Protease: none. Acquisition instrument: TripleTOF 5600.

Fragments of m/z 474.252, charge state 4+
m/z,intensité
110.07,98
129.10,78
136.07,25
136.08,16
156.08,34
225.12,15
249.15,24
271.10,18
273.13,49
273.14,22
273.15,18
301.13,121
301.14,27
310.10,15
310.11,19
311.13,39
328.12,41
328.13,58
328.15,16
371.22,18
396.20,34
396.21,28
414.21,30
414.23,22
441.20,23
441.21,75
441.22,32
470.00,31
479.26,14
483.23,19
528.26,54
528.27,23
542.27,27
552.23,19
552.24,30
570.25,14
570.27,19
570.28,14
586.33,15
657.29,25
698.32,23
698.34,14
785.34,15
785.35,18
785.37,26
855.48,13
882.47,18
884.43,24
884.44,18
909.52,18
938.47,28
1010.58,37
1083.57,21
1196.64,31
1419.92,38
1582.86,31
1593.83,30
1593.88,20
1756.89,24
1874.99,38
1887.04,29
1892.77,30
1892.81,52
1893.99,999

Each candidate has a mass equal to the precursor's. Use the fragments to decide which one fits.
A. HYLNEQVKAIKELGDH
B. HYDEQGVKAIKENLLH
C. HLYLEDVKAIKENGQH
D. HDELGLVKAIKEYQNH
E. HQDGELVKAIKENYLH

HYLNEQVKAIKELGDH, labeled A.

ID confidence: 0.99
Ions assigned: y1 at 156.08 | y2 at 271.10 | y3 at 328.13 | y4 at 441.21 | y5 at 570.25 | y6 at 698.34 | y8 at 882.47 | y9 at 1010.58 | y14 at 1593.88 | y15 at 1756.89 | y15³⁺ at 586.33 | b2 at 301.13 | b3 at 414.21 | b4 at 528.26 | b5 at 657.29 | b6 at 785.35 | b7 at 884.43 | b9 at 1083.57 | b9²⁺ at 542.27 | b10 at 1196.64 | y3-H2O at 310.11 | y5-H2O at 552.24 | b3-H2O at 396.20 | a2 at 273.14 | prec-NH3⁴⁺ at 470.00 | prec at 1893.99 | H immonium at 110.07 | Y immonium at 136.07